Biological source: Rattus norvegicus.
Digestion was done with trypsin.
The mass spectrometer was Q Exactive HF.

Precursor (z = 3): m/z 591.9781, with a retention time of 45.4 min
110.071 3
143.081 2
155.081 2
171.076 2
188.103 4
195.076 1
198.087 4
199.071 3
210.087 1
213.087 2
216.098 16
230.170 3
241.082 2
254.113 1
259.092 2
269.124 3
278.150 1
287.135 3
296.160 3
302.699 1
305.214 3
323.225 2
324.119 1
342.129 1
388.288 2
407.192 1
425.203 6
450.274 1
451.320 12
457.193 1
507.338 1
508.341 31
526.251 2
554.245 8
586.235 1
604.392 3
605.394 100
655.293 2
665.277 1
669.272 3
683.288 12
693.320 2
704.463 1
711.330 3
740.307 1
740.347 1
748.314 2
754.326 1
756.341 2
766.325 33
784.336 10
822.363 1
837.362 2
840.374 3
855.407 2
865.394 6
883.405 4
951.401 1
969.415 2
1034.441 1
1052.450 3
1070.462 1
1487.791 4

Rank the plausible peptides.
NTAPPTEEETVPGK(+304.21) (secure, 99%)

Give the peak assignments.
605.39 = y3; 508.34 = y2; 216.10 = b2; 683.29 = PPTEEE internal; 451.32 = y1; 554.25 = PPTEE internal; 425.20 = PPTE internal; 198.09 = b2-H2O; 188.10 = a2; 1487.79 = y11; 269.12 = b3-H2O; 296.16 = PPT internal; 1052.45 = b10-H2O; 711.33 = b7; 287.14 = b3; 199.07 = b2-NH3; 840.37 = b8; 305.21 = tag ion; 693.32 = b7-H2O; 155.08 = PG internal; 969.42 = b9; 259.09 = EE internal; 241.08 = EE-H2O internal; 586.24 = PTEEE internal; 1070.46 = b10; 457.19 = PTEE internal; 278.15 = PPT-H2O internal; 704.46 = y4; 951.40 = b9-H2O; 822.36 = b8-H2O